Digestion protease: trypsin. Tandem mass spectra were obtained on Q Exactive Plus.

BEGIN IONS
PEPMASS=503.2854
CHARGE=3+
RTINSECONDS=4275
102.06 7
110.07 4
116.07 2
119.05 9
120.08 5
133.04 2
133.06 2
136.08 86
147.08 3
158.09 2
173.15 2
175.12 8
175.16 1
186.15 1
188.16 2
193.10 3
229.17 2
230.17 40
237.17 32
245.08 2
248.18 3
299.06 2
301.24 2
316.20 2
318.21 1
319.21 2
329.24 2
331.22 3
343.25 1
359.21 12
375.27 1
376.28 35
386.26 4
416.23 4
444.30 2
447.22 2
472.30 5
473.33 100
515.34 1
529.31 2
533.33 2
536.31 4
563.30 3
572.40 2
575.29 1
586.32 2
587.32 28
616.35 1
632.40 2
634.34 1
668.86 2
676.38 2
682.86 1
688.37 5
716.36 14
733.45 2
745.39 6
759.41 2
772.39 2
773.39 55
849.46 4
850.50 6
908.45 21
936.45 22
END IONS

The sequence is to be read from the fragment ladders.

At charge 3+, a precursor m/z of 503.2854 gives a neutral mass of 1506.834 Da.

y series from the C-terminal end, starting value H2O + H+ (19.018):
y1 376.28: +357.26 = K(+229.16)
y2 473.33: +97.05 = P
y3 572.40: +99.07 = V
From the last y ion to the whole peptide (MH+): 935.44 = a gap, left open

Beginning at a proton (1.007), read the b ions from the N-terminus:
b1 359.21: +358.20 = E with the terminal +229.16
b3 587.32: +228.11 = possibly D + L/I, or E + V, or M + P (order not shown)
b4 716.36: +129.04 = E
b5 773.39: +57.03 = G
b6 936.45: +163.06 = Y
Beyond the last b ion, up to the whole peptide (MH+, less water): 553.38 = a gap, left open

Partial sequence: [+229.1629]-E[228.11]EGYVPK[+229.1629].

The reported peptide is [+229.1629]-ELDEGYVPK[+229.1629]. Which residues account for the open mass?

LD weighs 228.111, for the gap of 228.11.
Calculated mass 1506.834 Da; observed 1506.834 Da.

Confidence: secure
Peak identities:
| m/z | ion |
|---|---|
| 473.33 | y2 |
| 136.08 | imm Y |
| 773.39 | b5 |
| 230.17 | whole tag |
| 376.28 | y1 |
| 237.17 | y2++ |
| 587.32 | b3 |
| 936.45 | b6 |
| 908.45 | a6 |
| 716.36 | b4 |
| 359.21 | b1 |
| 102.06 | imm E |
| 745.39 | a5 |
| 688.37 | a4 |
| 331.22 | a1 |
| 572.40 | y3 |
| 444.30 | a2 |
| 245.08 | int(DE) |